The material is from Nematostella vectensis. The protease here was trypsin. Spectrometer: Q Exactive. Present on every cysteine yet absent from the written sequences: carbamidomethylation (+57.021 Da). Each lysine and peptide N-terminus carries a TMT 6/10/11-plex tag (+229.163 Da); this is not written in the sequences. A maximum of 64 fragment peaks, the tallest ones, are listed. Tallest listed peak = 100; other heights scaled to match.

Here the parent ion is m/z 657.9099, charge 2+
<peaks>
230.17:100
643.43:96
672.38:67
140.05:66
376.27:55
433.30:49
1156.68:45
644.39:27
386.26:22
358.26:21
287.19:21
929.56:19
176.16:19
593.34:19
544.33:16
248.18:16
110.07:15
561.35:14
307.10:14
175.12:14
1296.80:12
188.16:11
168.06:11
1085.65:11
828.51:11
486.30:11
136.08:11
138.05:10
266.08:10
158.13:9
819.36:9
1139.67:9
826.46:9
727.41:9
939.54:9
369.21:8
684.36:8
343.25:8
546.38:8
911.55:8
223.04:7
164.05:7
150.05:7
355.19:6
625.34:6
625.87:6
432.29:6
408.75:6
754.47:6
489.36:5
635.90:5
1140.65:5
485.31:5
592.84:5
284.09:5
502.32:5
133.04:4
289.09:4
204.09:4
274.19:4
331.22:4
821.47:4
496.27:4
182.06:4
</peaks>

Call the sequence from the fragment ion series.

Precursor: m/z 657.9099; charge: 2+; neutral mass: 1313.805 Da.

With water plus a proton (19.018) as the starting point, the y ladder from the C-terminus reads:
y1 376.27: +357.25 = K(+229.16)
y2 489.36: +113.09 = L/I
y3 546.38: +57.02 = G
y4 643.43: +97.05 = P
y6 828.51: +185.08 = a mass that would fit A + N, or G + Q
y7 929.56: +101.05 = T
From the last y ion up to MH+: 385.25 = a mass that would fit R, or G + V, after taking off the terminal +229.16

Beginning at a proton (1.007), read the b ions from the N-terminus:
b1 287.19: +286.18 = G with the terminal +229.16
b2 386.26: +99.07 = V
b4 544.33: +158.07 = a mass that would fit A + S, or G + T
b5 672.38: +128.05 = Q
b7 826.46: +154.08 = a mass that would fit G + P
b8 939.54: +113.08 = L/I
The gap from the last b ion to the whole peptide (MH+, less water) is 357.26, which corresponds to K(+229.16)

From b 544.33, y 828.51 and the neutral mass: 57.02 = G

The peptide GVTGQPGLK is the match, with a theoretical mass of 1313.807 Da. Note that the steps do not separate L from I.

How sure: 0.99
Peak annotations: whole tag at 230.17; y4 at 643.43; b5 at 672.38; y1 at 376.27; a5 at 644.39; b2 at 386.26; a2 at 358.26; b1 at 287.19; y7 at 929.56; b4 at 544.33; y6 at 828.51; b7 at 826.46; b8 at 939.54; y3 at 546.38; y7-H2O at 911.55; y5-NH3 at 754.47; y2 at 489.36